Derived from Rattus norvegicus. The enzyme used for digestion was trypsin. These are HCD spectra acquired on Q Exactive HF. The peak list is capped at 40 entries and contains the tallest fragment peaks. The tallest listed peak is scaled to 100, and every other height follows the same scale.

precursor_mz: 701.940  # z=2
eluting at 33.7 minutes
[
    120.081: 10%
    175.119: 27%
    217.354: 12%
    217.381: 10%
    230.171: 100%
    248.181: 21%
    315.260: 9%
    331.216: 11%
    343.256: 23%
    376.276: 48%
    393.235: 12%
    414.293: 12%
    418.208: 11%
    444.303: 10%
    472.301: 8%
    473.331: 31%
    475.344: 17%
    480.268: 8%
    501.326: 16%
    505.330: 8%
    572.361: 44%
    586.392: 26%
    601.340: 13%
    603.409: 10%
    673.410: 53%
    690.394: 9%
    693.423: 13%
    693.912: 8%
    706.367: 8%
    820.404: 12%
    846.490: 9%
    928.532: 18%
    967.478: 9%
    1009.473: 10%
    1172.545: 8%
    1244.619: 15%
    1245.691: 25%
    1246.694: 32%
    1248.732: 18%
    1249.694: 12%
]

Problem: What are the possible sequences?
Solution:
1) [+229.1629]-TLLQQDVK[+229.1629]	0.95

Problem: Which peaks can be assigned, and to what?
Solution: y1 = 376.276 | y2 = 475.344 | y5 = 846.490 | b1 = 331.216 | b2 = 444.303 | b6 = 928.532 | y3-H2O = 572.361 | precursor-NH3 2+ = 693.423 | intact tag = 230.171

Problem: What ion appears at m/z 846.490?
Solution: m/z 846.490 represents y5, namely the last 5 residues (QQDVK), charge 1+.